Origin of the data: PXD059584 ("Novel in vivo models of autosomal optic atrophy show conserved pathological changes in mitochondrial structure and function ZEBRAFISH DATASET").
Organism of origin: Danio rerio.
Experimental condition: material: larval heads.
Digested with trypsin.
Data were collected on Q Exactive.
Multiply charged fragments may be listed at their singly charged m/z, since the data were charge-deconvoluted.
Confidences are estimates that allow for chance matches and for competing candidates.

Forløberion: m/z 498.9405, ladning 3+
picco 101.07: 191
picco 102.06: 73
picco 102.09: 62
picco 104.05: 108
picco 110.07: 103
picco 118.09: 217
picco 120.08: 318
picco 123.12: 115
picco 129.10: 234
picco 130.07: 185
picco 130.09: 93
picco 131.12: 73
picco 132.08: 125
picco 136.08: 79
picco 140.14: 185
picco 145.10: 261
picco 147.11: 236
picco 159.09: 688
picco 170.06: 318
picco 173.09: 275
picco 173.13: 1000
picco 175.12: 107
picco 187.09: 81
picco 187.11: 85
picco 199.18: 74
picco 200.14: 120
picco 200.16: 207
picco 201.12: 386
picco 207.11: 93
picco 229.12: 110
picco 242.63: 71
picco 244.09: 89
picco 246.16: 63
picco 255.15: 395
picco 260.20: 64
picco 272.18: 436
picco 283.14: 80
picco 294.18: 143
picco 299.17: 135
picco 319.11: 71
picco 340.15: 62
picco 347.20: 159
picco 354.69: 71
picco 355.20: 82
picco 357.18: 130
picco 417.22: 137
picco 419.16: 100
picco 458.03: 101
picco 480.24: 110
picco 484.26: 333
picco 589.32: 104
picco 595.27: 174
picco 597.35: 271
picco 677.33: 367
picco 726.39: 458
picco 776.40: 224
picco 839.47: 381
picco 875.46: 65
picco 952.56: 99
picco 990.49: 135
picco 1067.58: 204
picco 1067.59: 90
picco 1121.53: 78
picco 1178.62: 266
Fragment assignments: 159.09 = W immonium, 726.39 = y6, 272.18 = a2, 839.47 = y7, 484.26 = y4, 597.35 = y5, 1178.62 = y10-17, 101.07 = Q immonium, 347.20 = y3, 299.17 = y5^2+, 357.18 = int LQD, 175.12 = y1, 589.32 = y10-18^2+, 110.07 = H immonium, 952.56 = y8, 1067.59 = y9, 102.06 = E immonium, 354.69 = y6-18^2+, 242.63 = y4^2+, 246.16 = y2
Likeliest peptide: WLQDLLELHTAR, 99%
Modifications: none
Monoisotopic mass: 1493.7991 Da
Matched intensity: 35%
Bonds covered: 9 of 11
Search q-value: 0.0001
Source protein: Autotaxin (enpp2l, A0AC58HZM6)
Protein positions: 784-795
Protein's organism: Danio rerio
Measured neutral mass: 1493.800 Da
Order not shown by the fragments: W1-Q3